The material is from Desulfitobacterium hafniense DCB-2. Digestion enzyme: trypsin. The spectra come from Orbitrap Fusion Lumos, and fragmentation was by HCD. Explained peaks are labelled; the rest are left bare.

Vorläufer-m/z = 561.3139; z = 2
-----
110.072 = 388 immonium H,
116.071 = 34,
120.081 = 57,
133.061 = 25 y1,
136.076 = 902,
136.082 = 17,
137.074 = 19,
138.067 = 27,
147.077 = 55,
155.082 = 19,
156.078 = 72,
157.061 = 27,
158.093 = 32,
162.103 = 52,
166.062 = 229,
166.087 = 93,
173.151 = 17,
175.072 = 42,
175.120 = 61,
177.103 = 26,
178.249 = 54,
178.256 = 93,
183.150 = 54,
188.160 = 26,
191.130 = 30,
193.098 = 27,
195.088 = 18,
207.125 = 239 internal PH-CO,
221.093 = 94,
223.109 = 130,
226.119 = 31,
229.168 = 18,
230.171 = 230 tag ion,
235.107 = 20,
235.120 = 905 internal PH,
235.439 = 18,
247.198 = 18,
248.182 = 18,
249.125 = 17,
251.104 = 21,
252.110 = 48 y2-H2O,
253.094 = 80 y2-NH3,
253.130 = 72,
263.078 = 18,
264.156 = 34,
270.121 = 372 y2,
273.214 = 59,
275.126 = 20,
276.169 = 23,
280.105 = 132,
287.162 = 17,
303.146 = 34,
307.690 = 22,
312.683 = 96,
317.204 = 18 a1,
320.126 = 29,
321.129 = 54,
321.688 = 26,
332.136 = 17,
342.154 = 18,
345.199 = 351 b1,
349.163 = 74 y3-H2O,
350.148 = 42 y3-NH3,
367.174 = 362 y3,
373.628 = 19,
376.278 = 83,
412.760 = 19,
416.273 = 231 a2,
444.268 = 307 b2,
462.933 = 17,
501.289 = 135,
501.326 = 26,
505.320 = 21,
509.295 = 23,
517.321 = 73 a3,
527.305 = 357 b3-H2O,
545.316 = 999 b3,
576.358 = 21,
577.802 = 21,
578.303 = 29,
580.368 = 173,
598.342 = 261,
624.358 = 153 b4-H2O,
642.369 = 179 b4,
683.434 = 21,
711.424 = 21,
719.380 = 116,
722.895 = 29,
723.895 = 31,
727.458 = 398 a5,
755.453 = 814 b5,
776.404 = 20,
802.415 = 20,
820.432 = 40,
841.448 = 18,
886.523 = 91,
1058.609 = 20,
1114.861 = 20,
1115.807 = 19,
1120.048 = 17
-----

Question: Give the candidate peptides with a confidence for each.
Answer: [TMT6plex]-DVTPIPHN, 99%